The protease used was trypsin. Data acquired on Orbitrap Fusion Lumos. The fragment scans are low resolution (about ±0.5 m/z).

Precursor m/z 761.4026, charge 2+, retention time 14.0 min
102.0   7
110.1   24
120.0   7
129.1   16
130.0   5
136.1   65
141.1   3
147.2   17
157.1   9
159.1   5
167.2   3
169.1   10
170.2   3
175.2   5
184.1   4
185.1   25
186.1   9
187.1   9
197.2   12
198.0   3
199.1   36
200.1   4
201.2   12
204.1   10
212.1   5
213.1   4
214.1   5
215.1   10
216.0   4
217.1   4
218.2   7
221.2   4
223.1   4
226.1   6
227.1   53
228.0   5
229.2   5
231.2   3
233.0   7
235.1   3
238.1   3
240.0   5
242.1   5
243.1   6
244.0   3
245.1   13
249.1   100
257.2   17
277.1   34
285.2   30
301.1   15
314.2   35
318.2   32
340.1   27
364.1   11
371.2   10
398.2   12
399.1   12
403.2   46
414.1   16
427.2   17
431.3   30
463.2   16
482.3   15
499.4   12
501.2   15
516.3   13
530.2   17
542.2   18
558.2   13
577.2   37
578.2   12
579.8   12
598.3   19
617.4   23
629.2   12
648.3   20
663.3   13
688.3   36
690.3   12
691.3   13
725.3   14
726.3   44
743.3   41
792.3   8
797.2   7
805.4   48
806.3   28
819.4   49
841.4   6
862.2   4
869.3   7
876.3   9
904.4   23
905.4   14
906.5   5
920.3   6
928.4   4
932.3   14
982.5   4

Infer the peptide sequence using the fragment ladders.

The neutral mass is 1520.791 Da for the 2+ precursor at m/z 761.4026.

From a start of water plus a proton (19.018), the y ions read from the C-terminal end:
y1 147.2: +128.2 = K/Q
y2 204.1: +56.9 = G
y3 318.2: +114.1 = N
y4 431.3: +113.1 = L/I
y5 530.2: +98.9 = V
y6 617.4: +87.2 = S
y7 688.3: +70.9 = A
y8 819.4: +131.1 = M
From the final y ion to the whole peptide (MH+): 702.4 = residues left unassigned

b ladder (N-terminus first), start = proton (1.007):
b2 277.1: +276.1 = tentatively E + F, or E + M(+15.99), or L/I + Y, order unknown
b3 364.1: +87.0 = S

Given the precursor mass, the b ion at 364.1 and the y ion at 819.4 break bonds that are 339.3 apart: residues left unassigned

From these steps alone: {276.1}S{339.3}MASVLNG(K/Q). L = Leu or Ile.

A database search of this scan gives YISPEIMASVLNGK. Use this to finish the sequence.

- YI: calculated 276.147, observed 276.1
- PEI: calculated 339.179, observed 339.3
Peptide mass: 1520.791 Da (calculated).

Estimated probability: 0.99
Annotation:
mz,ion
129.1,y1-H2O
147.2,y1
204.1,y2
249.1,a2
277.1,b2
301.1,y3-NH3
318.2,y3
364.1,b3
431.3,y4
530.2,y5
579.8,y11^2
617.4,y6
688.3,y7
819.4,y8